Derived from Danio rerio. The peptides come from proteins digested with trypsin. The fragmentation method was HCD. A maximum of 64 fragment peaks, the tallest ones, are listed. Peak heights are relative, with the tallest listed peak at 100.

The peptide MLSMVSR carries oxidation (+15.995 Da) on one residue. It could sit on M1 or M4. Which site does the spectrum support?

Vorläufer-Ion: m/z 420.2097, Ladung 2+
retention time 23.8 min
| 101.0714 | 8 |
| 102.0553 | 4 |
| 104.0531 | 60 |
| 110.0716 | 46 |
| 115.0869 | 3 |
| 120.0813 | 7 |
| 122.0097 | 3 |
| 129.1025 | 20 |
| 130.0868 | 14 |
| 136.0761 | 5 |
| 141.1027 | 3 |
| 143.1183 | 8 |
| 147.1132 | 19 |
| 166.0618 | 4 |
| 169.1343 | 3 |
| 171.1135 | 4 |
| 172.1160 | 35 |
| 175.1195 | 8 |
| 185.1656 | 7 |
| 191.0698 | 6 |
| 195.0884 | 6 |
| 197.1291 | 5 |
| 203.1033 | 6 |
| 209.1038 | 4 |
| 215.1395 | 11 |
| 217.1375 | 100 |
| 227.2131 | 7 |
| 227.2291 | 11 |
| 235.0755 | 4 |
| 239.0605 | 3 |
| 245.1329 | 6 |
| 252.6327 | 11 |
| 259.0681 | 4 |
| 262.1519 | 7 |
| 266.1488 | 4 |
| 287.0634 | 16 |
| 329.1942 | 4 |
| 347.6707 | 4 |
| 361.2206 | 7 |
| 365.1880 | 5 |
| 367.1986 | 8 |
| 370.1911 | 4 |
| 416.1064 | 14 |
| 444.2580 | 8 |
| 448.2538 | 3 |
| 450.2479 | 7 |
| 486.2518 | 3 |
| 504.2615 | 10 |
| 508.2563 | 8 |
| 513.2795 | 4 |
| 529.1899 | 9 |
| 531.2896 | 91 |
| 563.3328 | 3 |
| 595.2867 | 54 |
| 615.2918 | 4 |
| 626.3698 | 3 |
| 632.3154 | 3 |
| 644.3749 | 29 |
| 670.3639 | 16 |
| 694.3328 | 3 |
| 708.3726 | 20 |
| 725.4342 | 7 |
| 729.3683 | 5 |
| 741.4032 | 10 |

The ion evidence from y4 at 508.2563, y5 at 595.2867 and y6 at 708.3726 matches a modified M4 and not a modification on M1. The modification resides on M4; written in full, MLSM(ox)VSR.

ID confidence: very strong
Fragment assignments:
- 104.05: imm. M
- 175.12: y1
- 217.14: a2
- 245.13: b2
- 262.15: y2
- 361.22: y3
- 444.26: y4-CH4SO
- 508.26: y4
- 531.29: y5-CH4SO
- 595.29: y5
- 644.37: y6-CH4SO
- 708.37: y6